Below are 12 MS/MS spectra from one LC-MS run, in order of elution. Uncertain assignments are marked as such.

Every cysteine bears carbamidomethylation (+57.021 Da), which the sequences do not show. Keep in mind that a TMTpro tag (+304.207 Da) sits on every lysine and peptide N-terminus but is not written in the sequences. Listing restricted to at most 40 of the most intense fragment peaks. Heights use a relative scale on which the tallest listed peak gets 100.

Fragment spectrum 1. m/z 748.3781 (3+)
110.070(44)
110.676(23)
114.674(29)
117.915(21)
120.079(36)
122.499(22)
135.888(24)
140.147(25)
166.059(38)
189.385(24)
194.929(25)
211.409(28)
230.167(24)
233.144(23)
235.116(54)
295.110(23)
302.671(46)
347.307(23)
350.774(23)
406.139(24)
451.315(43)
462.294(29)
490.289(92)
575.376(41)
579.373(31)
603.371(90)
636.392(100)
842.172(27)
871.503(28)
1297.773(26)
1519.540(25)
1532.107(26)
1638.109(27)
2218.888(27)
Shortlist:
* GQLPS[+79.9663]GSSQFPHGQK	0.40
* GQLPSGS[+79.9663]SQFPHGQK	0.25
* GQLPSGSS[+79.9663]QFPHGQK	0.20
Measured neutral mass: 2242.112 Da
Ions assigned, taking the likeliest candidate:
immonium H 110.070
immonium F 120.079
internal PH 235.116
y1 451.315
a2 462.294
b2 490.289
a3 575.376
y2 579.373
b3 603.371
y3 636.392

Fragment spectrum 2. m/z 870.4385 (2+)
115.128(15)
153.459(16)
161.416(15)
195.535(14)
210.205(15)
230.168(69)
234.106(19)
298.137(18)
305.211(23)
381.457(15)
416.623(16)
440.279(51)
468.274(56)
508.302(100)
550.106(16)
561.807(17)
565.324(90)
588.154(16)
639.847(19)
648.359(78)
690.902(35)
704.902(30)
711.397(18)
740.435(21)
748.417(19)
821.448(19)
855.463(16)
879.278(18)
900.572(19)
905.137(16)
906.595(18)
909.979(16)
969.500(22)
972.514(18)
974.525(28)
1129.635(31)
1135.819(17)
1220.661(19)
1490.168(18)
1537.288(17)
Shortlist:
* YKDNPS[+79.9663]ISGA	0.99
Mass error: -9.4 ppm
Matched intensity: 30%
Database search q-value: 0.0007
Measured neutral mass: 1738.862 Da
Ions assigned:
y3 234.106
a1 440.279
b1 468.274
b6-H3PO4(2+) 648.359
b7-H3PO4(2+) 704.902
b8-H3PO4(2+) 748.417
precursor-H3PO4(2+) 821.448
b2 900.572
b4 1129.635

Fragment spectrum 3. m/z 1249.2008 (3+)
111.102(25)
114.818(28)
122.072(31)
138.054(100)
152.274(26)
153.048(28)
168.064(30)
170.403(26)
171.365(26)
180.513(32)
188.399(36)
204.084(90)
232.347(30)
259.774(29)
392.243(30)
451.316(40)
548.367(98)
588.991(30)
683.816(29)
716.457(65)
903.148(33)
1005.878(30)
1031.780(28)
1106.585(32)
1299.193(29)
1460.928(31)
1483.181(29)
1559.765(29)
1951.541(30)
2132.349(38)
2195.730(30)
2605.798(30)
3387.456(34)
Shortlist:
* SVPCDS[+79.9663]NEANEM[+15.9949]M[+15.9949]PETSSGYSDPQPAPK	0.20
* SVPCDSNEANEM[+15.9949]M[+15.9949]PETSSGY[+79.9663]SDPQPAPK	0.15
* SVPCDSNEANEM[+15.9949]M[+15.9949]PETSSGYS[+79.9663]DPQPAPK	0.10
* SVPCDSNEANEM[+15.9949]M[+15.9949]PETS[+79.9663]SGYSDPQPAPK	0.05
* something unlisted	0.50
Measured neutral mass: 3744.581 Da
Ions assigned, taking the likeliest candidate:
b1 392.243
y1 451.316
y2 548.367
y4 716.457

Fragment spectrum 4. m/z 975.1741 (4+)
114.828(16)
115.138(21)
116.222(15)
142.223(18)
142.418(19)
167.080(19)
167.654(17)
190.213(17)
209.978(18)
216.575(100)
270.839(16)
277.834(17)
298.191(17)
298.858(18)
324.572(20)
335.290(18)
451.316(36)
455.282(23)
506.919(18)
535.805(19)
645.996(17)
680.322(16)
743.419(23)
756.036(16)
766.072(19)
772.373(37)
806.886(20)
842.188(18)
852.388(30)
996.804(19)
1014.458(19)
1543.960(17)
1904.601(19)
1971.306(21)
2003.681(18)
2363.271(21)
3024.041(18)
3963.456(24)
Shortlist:
* GKDTCEEDCPGS[+79.9663]TM[+15.9949]GYM[+15.9949]AQSTQYEK	0.30
* GKDTCEEDCPGST[+79.9663]M[+15.9949]GYM[+15.9949]AQSTQYEK	0.20
* GKDTCEEDCPGSTM[+15.9949]GY[+79.9663]M[+15.9949]AQSTQYEK	0.15
* GKDTCEEDCPGSTM[+15.9949]GYM[+15.9949]AQS[+79.9663]TQYEK	0.10
* something unlisted	0.25
Measured neutral mass: 3896.667 Da
Ions assigned, taking the likeliest candidate:
y1 451.316
b3(2+) 455.282
y3 743.419
b8(2+) 772.373
b9(2+) 852.388
b13-H3PO4(2+) 1014.458

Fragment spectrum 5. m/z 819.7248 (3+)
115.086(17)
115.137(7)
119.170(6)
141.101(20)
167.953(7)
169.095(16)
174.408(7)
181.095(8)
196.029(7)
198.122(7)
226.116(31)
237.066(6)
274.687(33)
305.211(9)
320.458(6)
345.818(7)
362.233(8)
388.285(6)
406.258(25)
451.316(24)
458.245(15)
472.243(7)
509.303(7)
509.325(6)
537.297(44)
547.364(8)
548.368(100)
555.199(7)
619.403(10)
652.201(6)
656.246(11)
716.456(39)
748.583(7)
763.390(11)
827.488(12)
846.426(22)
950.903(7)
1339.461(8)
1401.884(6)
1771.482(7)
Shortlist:
* TMPET[+79.9663]PTGDSDPQPAPK	0.98
Mass error: -10.8 ppm
Matched intensity: 69%
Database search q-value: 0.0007
Measured neutral mass: 2456.153 Da
Ions assigned:
internal PA-CO 141.101
internal PA 169.095
internal PQ-CO 198.122
internal PQ 226.116
y2(2+) 274.687
whole tag 305.211
b1 406.258
y1 451.316
a2 509.303
b2 537.297
y2 548.368
y3 619.403
y4 716.456
b4 763.390
y5-NH3 827.488
b5-H3PO4 846.426

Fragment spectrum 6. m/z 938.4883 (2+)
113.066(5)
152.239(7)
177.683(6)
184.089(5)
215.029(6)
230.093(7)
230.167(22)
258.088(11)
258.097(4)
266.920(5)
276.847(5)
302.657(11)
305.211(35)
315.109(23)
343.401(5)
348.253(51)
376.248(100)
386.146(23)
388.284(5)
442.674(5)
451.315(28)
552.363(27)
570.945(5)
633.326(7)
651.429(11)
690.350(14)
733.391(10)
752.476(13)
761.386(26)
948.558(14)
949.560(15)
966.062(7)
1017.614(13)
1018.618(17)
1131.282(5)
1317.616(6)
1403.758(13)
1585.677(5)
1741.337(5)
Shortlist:
* APCGAPS[+79.9663]VTVTK	0.98
Mass error: -10.8 ppm
Matched intensity: 68%
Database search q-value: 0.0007
Measured neutral mass: 1874.962 Da
Ions assigned:
internal PC-CO 230.093
internal PC 258.088
whole tag 305.211
internal PCG 315.109
a1 348.253
b1 376.248
internal PCGA 386.146
y1 451.315
y2 552.363
b3 633.326
y3 651.429
b4 690.350
a5 733.391
y4 752.476
b5 761.386
y7-H3PO4 1017.614

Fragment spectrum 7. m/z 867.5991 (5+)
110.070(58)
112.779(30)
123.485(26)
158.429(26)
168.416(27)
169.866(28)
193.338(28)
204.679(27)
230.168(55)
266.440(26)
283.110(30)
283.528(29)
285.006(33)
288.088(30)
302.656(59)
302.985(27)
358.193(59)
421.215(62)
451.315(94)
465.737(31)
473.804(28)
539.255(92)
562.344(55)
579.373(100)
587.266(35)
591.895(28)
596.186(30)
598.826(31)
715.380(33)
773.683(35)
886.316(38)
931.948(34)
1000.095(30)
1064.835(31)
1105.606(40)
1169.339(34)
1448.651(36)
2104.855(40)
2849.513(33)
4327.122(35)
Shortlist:
* CIHSGAM[+15.9949]PQNY[+79.9663]QDSLGHEVIVNNQCSTNSLQK	0.20
* CIHSGAM[+15.9949]PQNYQDSLGHEVIVNNQCSTNS[+79.9663]LQK	0.15
* CIHSGAM[+15.9949]PQNYQDSLGHEVIVNNQCS[+79.9663]TNSLQK	0.10
* CIHSGAM[+15.9949]PQNYQDS[+79.9663]LGHEVIVNNQCSTNSLQK	0.05
* something unlisted	0.50
Measured neutral mass: 4332.959 Da
Ions assigned, taking the likeliest candidate:
immonium H 110.070
b3(2+) 358.193
b5-H2O(2+) 421.215
y1 451.315
b6(2+) 465.737
b7(2+) 539.255
y2-NH3 562.344
y2 579.373
b3 715.380

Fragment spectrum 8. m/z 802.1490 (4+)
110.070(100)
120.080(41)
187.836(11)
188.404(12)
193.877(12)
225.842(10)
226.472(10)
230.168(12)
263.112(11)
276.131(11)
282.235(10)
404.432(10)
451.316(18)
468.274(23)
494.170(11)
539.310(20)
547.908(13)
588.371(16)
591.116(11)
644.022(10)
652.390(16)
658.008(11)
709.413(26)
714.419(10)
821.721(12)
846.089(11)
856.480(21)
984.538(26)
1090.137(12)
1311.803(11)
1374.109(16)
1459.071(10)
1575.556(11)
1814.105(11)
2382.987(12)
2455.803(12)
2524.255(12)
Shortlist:
* YALGFQHALS[+79.9663]PSTS[+79.9663]TCKHK	0.20
* YALGFQHALS[+79.9663]PS[+79.9663]TSTCKHK	0.20
* YALGFQHALS[+79.9663]PST[+79.9663]STCKHK	0.15
* YALGFQHALS[+79.9663]PSTST[+79.9663]CKHK	0.15
* something unlisted	0.30
Measured neutral mass: 3204.567 Da
Ions assigned, taking the likeliest candidate:
immonium H 110.070
immonium F 120.080
internal FQ 276.131
y1 451.316
b1 468.274
b2 539.310
y2 588.371
b3 652.390
b4 709.413
b5 856.480
b6 984.538

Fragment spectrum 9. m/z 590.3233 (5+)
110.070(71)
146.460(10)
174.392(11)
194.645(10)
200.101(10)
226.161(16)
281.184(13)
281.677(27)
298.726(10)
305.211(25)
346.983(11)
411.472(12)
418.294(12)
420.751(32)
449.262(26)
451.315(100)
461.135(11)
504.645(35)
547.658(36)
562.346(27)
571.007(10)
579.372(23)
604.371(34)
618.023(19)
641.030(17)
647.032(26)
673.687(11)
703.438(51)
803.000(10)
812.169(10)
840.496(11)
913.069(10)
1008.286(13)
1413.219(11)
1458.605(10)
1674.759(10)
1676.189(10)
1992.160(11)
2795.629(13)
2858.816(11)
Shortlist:
* LWVHGLSKEQTSVS[+79.9663]GAQK	0.40
* LWVHGLSKEQTS[+79.9663]VSGAQK	0.20
* LWVHGLS[+79.9663]KEQTSVSGAQK	0.15
* LWVHGLSKEQT[+79.9663]SVSGAQK	0.15
Measured neutral mass: 2946.580 Da
Ions assigned, taking the likeliest candidate:
immonium H 110.070
internal AQ 200.101
y1(2+) 226.161
y2-NH3(2+) 281.677
whole tag 305.211
b1 418.294
b4(2+) 420.751
b5(2+) 449.262
y1 451.315
y2-NH3 562.346
y2 579.372
b2 604.371
b3 703.438
b4 840.496

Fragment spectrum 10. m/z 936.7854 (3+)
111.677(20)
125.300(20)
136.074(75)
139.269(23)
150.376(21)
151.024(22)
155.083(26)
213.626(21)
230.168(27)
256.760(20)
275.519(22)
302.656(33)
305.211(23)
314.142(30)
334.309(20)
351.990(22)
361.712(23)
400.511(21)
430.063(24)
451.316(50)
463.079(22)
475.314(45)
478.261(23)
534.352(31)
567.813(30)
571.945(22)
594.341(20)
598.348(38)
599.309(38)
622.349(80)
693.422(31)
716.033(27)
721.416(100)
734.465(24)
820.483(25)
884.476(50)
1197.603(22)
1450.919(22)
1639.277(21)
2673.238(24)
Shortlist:
* GLM[+15.9949]VYANQVASDMMVS[+79.9663]LM[+15.9949]K	0.80
* GLM[+15.9949]VYANQVAS[+79.9663]DMMVSLM[+15.9949]K	0.10
Measured neutral mass: 2807.334 Da
Ions assigned, taking the likeliest candidate:
immonium Y 136.074
whole tag 305.211
internal ANQ 314.142
y1 451.316
b2 475.314
y2-CH4SO 534.352
y2 598.348
b3 622.349
y3-H2O 693.422
b4 721.416
b5-CH4SO 820.483
b5 884.476
b8 1197.603

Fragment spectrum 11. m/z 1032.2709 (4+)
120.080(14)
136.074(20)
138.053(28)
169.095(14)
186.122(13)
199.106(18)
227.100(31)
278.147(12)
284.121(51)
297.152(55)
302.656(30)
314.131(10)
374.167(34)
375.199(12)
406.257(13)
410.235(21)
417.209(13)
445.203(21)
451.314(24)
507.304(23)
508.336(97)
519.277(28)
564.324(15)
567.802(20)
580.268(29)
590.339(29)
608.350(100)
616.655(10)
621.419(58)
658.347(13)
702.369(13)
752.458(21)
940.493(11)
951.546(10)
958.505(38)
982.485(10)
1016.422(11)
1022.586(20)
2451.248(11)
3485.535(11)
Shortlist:
* TTTPPSS[+79.9663]PPPTAVSPEFAYVPADPAQLAAQMLGK	0.60
* TTTPPS[+79.9663]SPPPTAVSPEFAYVPADPAQLAAQMLGK	0.20
* something unlisted	0.20
Measured neutral mass: 4125.054 Da
Ions assigned, taking the likeliest candidate:
immonium F 120.080
immonium Y 136.074
internal PA 169.095
internal TP 199.106
internal PE 227.100
internal PAD 284.121
internal PAQ 297.152
internal SPE 314.131
internal PEF 374.167
b1 406.257
internal PAQL 410.235
internal PEFA 445.203
y1 451.314
b2 507.304
y2 508.336
internal PADPAQ 580.268
b3-H2O 590.339
b3 608.350
y3 621.419
y4 752.458
y6 951.546
b7-H3PO4 958.505
y7 1022.586

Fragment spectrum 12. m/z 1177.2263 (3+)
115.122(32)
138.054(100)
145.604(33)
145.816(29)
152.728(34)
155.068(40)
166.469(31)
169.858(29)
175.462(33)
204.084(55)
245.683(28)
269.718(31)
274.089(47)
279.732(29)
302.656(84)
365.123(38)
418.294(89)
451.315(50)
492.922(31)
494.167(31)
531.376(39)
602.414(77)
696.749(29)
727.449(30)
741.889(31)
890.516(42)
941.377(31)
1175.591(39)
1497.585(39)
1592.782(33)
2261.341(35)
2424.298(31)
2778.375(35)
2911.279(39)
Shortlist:
* ILASS[+79.9663]CCSSNILGSVNVCGFEPDQVK	0.35
* ILAS[+79.9663]SCCSSNILGSVNVCGFEPDQVK	0.25
* ILASSCCSS[+79.9663]NILGSVNVCGFEPDQVK	0.15
* ILASSCCS[+79.9663]SNILGSVNVCGFEPDQVK	0.15
* something unlisted	0.10
Measured neutral mass: 3528.657 Da
Ions assigned, taking the likeliest candidate:
internal CGF 365.123
b1 418.294
y1 451.315
internal CGFE 494.167
b2 531.376
b3 602.414
y5 890.516
b12-H3PO4 1592.782

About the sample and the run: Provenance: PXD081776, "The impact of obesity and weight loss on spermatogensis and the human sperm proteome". The sample was sourced from Homo sapiens. Sonication, trypsin digestion (S-trap), TMTpro labelling with global internal standard, Fe(III)-NTA phosphopeptide enrichment, high-pH fractionation, nanoLC (180 min gradient) on Q Exactive HF-X. The sample was digested using trypsin. Frag. method: HCD.